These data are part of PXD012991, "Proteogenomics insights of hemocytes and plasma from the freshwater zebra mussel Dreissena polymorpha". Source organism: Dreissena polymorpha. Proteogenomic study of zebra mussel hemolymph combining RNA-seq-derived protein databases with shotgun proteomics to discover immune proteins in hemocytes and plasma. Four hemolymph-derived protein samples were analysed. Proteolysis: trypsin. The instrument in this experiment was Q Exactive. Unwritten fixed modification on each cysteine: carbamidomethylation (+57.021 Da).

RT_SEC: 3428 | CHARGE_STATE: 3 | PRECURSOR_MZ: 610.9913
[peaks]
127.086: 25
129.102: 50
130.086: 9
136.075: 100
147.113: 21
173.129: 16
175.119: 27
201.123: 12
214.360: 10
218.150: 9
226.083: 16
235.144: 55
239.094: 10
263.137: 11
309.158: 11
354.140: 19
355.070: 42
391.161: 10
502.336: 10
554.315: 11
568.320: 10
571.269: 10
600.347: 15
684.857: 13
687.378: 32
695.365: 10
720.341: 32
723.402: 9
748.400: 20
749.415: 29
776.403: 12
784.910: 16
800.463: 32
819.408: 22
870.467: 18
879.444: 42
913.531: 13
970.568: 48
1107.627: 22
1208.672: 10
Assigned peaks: 175.119 -> y1 | 600.347 -> y6 | 687.378 -> y7 | 800.463 -> y8 | 970.568 -> y10 | 1107.627 -> y11 | 554.315 -> y11(2+) | 1208.672 -> y12 | 684.857 -> y13(2+) | 784.910 -> y15(2+) | 263.137 -> b2 | 776.403 -> b15-H2O(2+) | 235.144 -> a2 | 173.129 -> internal-SI-CO | 201.123 -> internal-SI | 136.075 -> imm(Y)
Peptide: VYSICTHGILSGPAISR (prob. 0.99)
Mass error: +3.4 ppm
Share of listed intensity explained: 48%
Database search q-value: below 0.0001
Measured neutral mass: 1829.952 Da